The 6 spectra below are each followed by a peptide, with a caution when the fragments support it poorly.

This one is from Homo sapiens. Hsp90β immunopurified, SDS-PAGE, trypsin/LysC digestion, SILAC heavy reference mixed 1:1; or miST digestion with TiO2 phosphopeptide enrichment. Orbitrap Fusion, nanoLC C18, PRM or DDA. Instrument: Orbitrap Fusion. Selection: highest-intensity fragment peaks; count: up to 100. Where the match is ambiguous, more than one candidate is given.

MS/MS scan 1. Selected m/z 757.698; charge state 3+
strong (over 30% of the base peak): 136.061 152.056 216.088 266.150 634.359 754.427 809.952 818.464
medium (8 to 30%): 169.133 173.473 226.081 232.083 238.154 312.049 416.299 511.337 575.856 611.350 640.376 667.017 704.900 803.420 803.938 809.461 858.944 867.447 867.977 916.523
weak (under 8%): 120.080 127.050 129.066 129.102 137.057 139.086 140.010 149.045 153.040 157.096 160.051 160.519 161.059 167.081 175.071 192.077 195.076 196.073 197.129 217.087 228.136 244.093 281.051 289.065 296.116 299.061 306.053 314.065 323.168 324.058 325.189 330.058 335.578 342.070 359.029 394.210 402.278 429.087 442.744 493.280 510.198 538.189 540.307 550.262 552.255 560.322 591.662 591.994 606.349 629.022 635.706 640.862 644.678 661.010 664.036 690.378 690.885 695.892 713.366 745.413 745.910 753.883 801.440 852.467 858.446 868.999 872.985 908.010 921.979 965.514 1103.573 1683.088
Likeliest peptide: SSS[Phospho]PVQVEEEPVRLAS[Phospho]LRK
How sure: 80%
Competing matches: S[Phospho]SSPVQVEEEPVRLAS[Phospho]LRK, probability 15%
Observed mass: 2270.072 Da
Peak annotations, taking the likeliest candidate: 416.299 [y3 +LRK]; 560.322 [y9²⁺]; 753.883 [y12²⁺ +EEE]; 803.420 [y13²⁺ +V]; 867.447 [y14²⁺ +Q]; 965.514 [y16²⁺ +PV]; 175.071 [b2 +SS]; 342.070 [b3 +S[Phospho]]; 538.189 [b5 +PV]; 129.102 [y1-H2O]; 511.337 [y9-H3PO4²⁺]; 575.856 [y10-H3PO4²⁺]; 640.376 [y11-H3PO4²⁺]; 704.900 [y12-H3PO4²⁺]; 754.427 [y13-H3PO4²⁺]; 818.464 [y14-H3PO4²⁺]; 858.446 [y14-H2O²⁺]; 858.944 [y14-NH3²⁺]; 916.523 [y16-H3PO4²⁺]; 244.093 [b3-H3PO4]; 324.058 [b3-H2O]; 510.198 [a5]; 325.189 [internal PVQ]

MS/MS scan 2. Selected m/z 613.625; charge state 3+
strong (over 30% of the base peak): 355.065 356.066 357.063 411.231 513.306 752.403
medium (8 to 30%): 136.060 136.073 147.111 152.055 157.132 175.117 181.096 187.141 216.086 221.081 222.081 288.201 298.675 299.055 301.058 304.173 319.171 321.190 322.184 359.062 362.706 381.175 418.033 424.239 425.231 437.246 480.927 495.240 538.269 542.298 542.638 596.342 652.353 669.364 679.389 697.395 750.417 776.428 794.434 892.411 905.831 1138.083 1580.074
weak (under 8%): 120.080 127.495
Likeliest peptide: ALHSFIT[Phospho]PPTT[Phospho]PQLR
How sure: 95%
Competing matches: none close
Modifications: phosphorylation on T7 and phosphorylation on T11 | Calculated mass: 1837.8529 Da | Observed mass: 1837.853 Da | Order not shown by the fragments: A1-H3, S4-I6, P9-T11, P12-Q13
Peak annotations: 175.117 [y1 +R]; 288.201 [y2 +L]; 513.306 [y4 +PQ]; 892.411 [y7 +PTT[Phospho]]; 495.240 [y8²⁺ +P]; 322.184 [b3 +ALH]; 669.364 [b6 +SFI]; 596.342 [y5-H3PO4]; 298.675 [y5-H3PO4²⁺]; 697.395 [y6-H3PO4]; 794.434 [y7-H3PO4]; 304.173 [b3-H2O]; 538.269 [b5-H2O]; 752.403 [b7-H3PO4]; 425.231 [b8-H3PO4²⁺]; 157.132 [a2]; 120.080 [imm F]

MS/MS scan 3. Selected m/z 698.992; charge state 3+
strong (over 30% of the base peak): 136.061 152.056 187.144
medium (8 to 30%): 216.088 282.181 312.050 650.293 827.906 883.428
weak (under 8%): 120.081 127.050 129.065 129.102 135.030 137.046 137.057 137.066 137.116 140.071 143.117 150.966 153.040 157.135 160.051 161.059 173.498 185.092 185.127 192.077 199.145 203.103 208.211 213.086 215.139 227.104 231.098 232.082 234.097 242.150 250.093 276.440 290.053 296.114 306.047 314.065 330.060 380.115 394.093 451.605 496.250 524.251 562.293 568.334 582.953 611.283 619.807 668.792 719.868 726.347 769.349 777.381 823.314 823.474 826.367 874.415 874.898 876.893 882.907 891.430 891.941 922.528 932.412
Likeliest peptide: TLQTDSIDSFETQR[Label:13C(6)15N(4)]T[Phospho]PR[Label:13C(6)15N(4)]
How sure: 65%
Competing matches: TLQTDSIDS[Phospho]FETQR[Label:13C(6)15N(4)]TPR[Label:13C(6)15N(4)], probability 25%; TLQTDSIDSFET[Phospho]QR[Label:13C(6)15N(4)]TPR[Label:13C(6)15N(4)], probability 5%
Observed mass: 2093.954 Da
Peak annotations, taking the likeliest candidate: 185.127 [y1 +R[Label:13C(6)15N(4)]]; 282.181 [y2 +P]; 611.283 [y9²⁺]; 668.792 [y10²⁺ +D]; 826.367 [y13²⁺ +DSI]; 876.893 [y14²⁺ +T]; 215.139 [b2 +TL]; 874.415 [b8]; 562.293 [y9-H3PO4²⁺]; 619.807 [y10-H3PO4²⁺]; 719.868 [y12-H3PO4²⁺]; 777.381 [y13-H3PO4²⁺]; 827.906 [y14-H3PO4²⁺]; 891.941 [y15-H3PO4²⁺]; 932.412 [y15-NH3²⁺]; 187.144 [a2]; 120.081 [imm F]

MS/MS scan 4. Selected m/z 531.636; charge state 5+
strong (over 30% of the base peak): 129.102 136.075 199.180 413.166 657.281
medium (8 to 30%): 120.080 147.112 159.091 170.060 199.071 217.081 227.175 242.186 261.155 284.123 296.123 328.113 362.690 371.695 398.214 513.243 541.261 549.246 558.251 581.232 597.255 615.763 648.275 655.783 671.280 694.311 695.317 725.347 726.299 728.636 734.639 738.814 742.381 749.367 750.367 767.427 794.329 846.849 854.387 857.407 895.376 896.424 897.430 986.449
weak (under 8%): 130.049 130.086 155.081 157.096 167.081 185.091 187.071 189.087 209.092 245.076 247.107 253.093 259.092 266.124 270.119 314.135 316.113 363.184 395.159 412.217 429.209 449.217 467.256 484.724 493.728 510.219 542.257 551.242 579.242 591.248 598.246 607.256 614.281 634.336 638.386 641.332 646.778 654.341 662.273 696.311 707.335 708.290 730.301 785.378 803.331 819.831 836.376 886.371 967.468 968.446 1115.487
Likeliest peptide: LLKPGEEPSEYT[Phospho]DEEDTKDHNK
How sure: 95%
Competing matches: none close
Modifications: phosphorylation on T12 | Calculated mass: 2653.1433 Da | Observed mass: 2653.144 Da | Order not shown by the fragments: K3-E6, P8-T12
Peak annotations: 147.112 [y1 +K]; 261.155 [y2 +N]; 398.214 [y3 +H]; 513.243 [y4 +D]; 641.332 [y5 +K]; 742.381 [y6 +T]; 371.695 [y6²⁺]; 857.407 [y7 +D]; 429.209 [y7²⁺]; 986.449 [y8 +E]; 493.728 [y8²⁺]; 1115.487 [y9 +E]; 558.251 [y9²⁺]; 615.763 [y10²⁺ +D]; 227.175 [b2 +LL]; 638.386 [b6]; 767.427 [b7 +E]; 129.102 [y1-H2O]; 130.086 [y1-NH3]; 725.347 [y6-NH3]; 362.690 [y6-H2O²⁺]; 363.184 [y6-NH3²⁺]; 968.446 [y8-H2O]; 484.724 [y8-H2O²⁺]; 549.246 [y9-H2O²⁺]; 607.256 [y10-NH3²⁺]; 657.281 [y11-H3PO4²⁺]; 738.814 [y12-H3PO4²⁺]; 803.331 [y13-H3PO4²⁺]; 846.849 [y14-H3PO4²⁺]; 895.376 [y15-H3PO4²⁺]; 467.256 [b9-H2O²⁺]; 199.180 [a2]; 155.081 [internal PG]; 157.096 [internal PS-CO]; 167.081 [internal PS-H2O]; 185.091 [internal PS]; 187.071 [internal GE]; 189.087 [internal SE-CO]; 199.071 [internal SE-H2O]; 217.081 [internal SE]; 242.186 [internal LK]; 245.076 [internal DE]; 253.093 [internal DH]; 259.092 [internal EE]; 284.123 [internal PGE]; 296.123 [internal EPS-H2O]; 314.135 [internal EPS]; 316.113 [internal GEE]; 412.217 [internal KPGE]; 413.166 [internal PGEE]; 510.219 [internal PGEEP]; 597.255 [internal PGEEPS]; 136.075 [imm Y]

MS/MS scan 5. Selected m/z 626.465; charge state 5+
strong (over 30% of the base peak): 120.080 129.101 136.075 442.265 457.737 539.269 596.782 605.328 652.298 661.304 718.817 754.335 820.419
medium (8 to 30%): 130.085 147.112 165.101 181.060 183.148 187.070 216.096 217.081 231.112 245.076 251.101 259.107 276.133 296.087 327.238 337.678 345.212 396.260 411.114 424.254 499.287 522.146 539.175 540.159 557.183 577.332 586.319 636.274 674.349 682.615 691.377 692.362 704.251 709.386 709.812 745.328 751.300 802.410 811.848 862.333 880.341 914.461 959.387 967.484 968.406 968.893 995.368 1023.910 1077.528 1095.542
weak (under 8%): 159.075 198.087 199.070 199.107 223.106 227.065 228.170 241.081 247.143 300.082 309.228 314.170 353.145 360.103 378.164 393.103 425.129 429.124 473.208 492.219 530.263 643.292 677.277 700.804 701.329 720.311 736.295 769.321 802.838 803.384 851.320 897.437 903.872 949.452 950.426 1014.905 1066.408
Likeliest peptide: KVVDYSQFQES[Phospho]DDADEDYGRDSGPPTK
How sure: 99%
Competing matches: none close
Modifications: phosphorylation on S11 | Calculated mass: 3127.2932 Da | Observed mass: 3127.289 Da | Order not shown by the fragments: K1-V2, E10-D12, G19-D21, G23-P24, P25-T26
Peak annotations: 147.112 [y1 +K]; 345.212 [y3 +PT]; 499.287 [y5 +GP]; 586.319 [y6 +S]; 914.461 [y9 +GRD]; 457.737 [y9²⁺]; 1077.528 [y10 +Y]; 539.269 [y10²⁺]; 596.782 [y11²⁺ +D]; 661.304 [y12²⁺ +E]; 718.817 [y13²⁺ +D]; 754.335 [y14²⁺ +A]; 811.848 [y15²⁺ +D]; 228.170 [b2 +KV]; 327.238 [b3 +V]; 442.265 [b4 +D]; 605.328 [b5 +Y]; 692.362 [b6 +S]; 820.419 [b7 +Q]; 967.484 [b8 +F]; 1095.542 [b9 +Q]; 129.101 [y1-H2O]; 130.085 [y1-NH3]; 897.437 [y9-NH3]; 530.263 [y10-H2O²⁺]; 652.298 [y12-H2O²⁺]; 709.812 [y13-H2O²⁺]; 745.328 [y14-H2O²⁺]; 903.872 [y17-H3PO4²⁺]; 309.228 [b3-H2O]; 424.254 [b4-H2O]; 674.349 [b6-H2O]; 337.678 [b6-H2O²⁺]; 802.410 [b7-H2O]; 577.332 [a5]; 159.075 [internal DA-CO]; 187.070 [internal DA]; 198.087 [internal SQ-H2O]; 199.107 [internal PT]; 216.096 [internal SQ]; 217.081 [internal DE-CO]; 223.106 [internal YS-CO]; 227.065 [internal DE-H2O]; 245.076 [internal DE]; 251.101 [internal YS]; 276.133 [internal QF]; 314.170 [internal VVD]; 360.103 [internal DED]; 378.164 [internal VDY]; 492.219 [internal DYGR]; 120.080 [imm F]; 136.075 [imm Y]

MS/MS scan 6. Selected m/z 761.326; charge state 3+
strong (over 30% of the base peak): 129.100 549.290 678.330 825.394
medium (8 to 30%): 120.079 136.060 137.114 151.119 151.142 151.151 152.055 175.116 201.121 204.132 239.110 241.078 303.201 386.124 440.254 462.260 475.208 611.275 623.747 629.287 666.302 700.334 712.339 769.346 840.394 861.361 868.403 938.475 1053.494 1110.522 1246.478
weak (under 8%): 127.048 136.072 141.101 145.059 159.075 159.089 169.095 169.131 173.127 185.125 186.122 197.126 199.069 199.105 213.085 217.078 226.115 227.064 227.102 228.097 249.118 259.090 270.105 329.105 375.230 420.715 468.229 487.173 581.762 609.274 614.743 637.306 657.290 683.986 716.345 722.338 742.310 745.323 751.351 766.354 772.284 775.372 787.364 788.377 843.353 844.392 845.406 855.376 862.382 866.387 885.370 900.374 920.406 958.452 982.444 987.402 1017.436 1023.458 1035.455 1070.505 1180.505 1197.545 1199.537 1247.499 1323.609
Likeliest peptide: SGSKDPGMTGS[Phospho]SGDIFESSSLR
How sure: 65%
Competing matches: SGSKDPGMTGSS[Phospho]GDIFESSSLR, probability 30%; SGSKDPGMT[Phospho]GSSGDIFESSSLR, probability 5%
Observed mass: 2280.956 Da
Peak annotations, taking the likeliest candidate: 175.116 [y1 +R]; 375.230 [y3 +SL]; 462.260 [y4 +S]; 549.290 [y5 +S]; 678.330 [y6 +E]; 825.394 [y7 +F]; 938.475 [y8 +I]; 1053.494 [y9 +D]; 1110.522 [y10 +G]; 1197.545 [y11 +S]; 145.059 [b2 +SG]; 475.208 [b5 +SKD]; 629.287 [b7 +PG]; 861.361 [b9 +MT]; 1180.505 [y11-NH3]; 1323.609 [y13-H3PO4]; 855.376 [y17-H3PO4²⁺]; 127.048 [b2-H2O]; 611.275 [b7-H2O]; 742.310 [b8-H2O]; 843.353 [b9-H2O]; 900.374 [b10-H2O]; 987.402 [b11-H3PO4]; 1246.478 [b14-H3PO4]; 623.747 [b14-H3PO4²⁺]; 159.075 [internal TG]; 173.127 [internal SL-CO]; 199.069 [internal ES-H2O]; 201.121 [internal SL]; 213.085 [internal DP]; 217.078 [internal ES]; 270.105 [internal DPG]; 120.079 [imm F]; 1247.499 [b14-H3PO4 iso1]